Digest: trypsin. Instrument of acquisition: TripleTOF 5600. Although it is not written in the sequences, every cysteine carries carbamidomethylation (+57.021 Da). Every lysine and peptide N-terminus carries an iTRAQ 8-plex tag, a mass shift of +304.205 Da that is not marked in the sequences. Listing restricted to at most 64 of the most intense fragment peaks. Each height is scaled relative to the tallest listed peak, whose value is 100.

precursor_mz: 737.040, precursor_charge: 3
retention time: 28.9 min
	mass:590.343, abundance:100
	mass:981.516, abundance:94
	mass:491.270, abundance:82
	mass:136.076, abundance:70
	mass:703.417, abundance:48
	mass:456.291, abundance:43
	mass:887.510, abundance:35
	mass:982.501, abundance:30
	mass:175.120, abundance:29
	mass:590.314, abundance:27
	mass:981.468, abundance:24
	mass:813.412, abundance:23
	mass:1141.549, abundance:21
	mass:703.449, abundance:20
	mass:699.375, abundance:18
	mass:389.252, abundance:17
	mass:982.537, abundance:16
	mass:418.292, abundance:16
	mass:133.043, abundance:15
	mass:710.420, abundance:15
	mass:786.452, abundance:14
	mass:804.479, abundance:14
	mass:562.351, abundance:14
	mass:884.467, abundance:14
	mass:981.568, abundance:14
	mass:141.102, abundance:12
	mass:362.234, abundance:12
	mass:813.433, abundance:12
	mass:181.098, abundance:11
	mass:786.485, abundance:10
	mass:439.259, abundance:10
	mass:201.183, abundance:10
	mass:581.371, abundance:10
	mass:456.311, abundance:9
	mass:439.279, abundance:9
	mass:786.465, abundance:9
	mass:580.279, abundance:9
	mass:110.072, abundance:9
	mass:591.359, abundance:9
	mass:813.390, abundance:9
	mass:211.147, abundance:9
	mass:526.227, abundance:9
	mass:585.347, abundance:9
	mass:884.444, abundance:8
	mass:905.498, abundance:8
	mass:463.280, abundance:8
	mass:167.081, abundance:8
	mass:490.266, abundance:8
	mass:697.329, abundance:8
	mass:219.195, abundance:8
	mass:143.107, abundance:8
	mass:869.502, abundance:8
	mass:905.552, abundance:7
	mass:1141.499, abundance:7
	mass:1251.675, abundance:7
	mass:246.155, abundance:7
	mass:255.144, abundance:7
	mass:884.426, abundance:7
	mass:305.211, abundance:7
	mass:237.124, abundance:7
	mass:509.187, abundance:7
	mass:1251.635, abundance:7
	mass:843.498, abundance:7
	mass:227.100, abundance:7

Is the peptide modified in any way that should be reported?
No.

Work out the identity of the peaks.
y1 +R: 175.120
y2 +A: 246.155
y4 +PI: 456.291
y6 +NE: 699.375
y7 +N: 813.412
y8 +A: 884.467
y9 +P: 981.516
y10 +C: 1141.549
b1 +G: 362.234
b2 +E: 491.270
b3 +V: 590.343
b4 +I: 703.417
b5 +T: 804.479
y4-NH3: 439.259
b5-H2O: 786.465
b6-H2O: 887.510
a2: 463.280
a3: 562.351
internal EP: 227.100
internal PANNE: 526.227
imm(C(cam)): 133.043
imm(Y): 136.076
cleaved tag: 305.211

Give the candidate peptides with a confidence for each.
GEVITTYCPANNEPIAR
Conf.: 0.99

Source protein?
aldehyde dehydrogenase (NAD(+)) (ALDH7A1, A0ABI7ZYH5), residues 138 to 154.

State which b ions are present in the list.
b1, b2, b3, b4 and b5.